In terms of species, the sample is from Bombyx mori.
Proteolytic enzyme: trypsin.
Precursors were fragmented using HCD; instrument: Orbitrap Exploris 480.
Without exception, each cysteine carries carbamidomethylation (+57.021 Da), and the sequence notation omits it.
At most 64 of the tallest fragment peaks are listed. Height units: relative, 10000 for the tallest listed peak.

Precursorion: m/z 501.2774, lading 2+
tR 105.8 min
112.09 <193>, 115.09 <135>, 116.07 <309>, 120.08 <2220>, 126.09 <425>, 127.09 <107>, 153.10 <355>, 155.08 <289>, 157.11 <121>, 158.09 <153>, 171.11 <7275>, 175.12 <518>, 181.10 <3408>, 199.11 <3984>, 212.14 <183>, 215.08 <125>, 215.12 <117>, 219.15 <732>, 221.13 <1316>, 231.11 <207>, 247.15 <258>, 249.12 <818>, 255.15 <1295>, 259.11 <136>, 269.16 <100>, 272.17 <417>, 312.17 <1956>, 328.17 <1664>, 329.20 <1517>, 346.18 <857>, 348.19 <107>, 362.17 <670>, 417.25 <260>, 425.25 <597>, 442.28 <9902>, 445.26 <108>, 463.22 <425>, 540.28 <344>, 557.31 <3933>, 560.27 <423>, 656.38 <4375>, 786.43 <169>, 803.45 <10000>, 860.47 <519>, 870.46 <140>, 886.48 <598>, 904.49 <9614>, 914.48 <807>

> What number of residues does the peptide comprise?
9 amino acid residues.

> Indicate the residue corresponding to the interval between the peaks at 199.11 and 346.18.
Subtraction gives 147.07, which matches the residue mass of phenylalanine (F) (147.07).

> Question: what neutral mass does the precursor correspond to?
The neutral mass is 1000.540 Da, from (m/z − 1.00728) × 2.

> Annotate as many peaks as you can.
112.09 -> immonium R-17 | 120.08 -> immonium F | 127.09 -> internal GP-28 | 155.08 -> internal GP | 157.11 -> y1-18 | 158.09 -> y1-17 | 171.11 -> a2 | 175.12 -> y1 | 181.10 -> b2-18 | 199.11 -> b2 | 219.15 -> internal FV-28 | 221.13 -> internal TF-28 | 231.11 -> internal TF-18 | 247.15 -> internal FV | 249.12 -> internal TF | 255.15 -> y2-17 | 272.17 -> y2 | 312.17 -> y3-17 | 328.17 -> b3-18 | 329.20 -> y3 | 346.18 -> b3 | 348.19 -> internal TFV | 362.17 -> internal FVD | 425.25 -> y4-17 | 442.28 -> y4 | 463.22 -> internal TFVD | 540.28 -> y5-17 | 557.31 -> y5 | 560.27 -> b5 | 656.38 -> y6 | 786.43 -> y7-17 | 803.45 -> y7 | 886.48 -> y8-18 | 904.49 -> y8

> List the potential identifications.
PTFVDIGPR
Probability correct: 0.99
Other possibilities: none close

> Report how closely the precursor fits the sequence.
Expected m/z 501.2744; deviation +6.1 ppm.

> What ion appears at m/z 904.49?
The ion at m/z 904.49 is y8, corresponding to the last 8 residues (TFVDIGPR), charge 1+.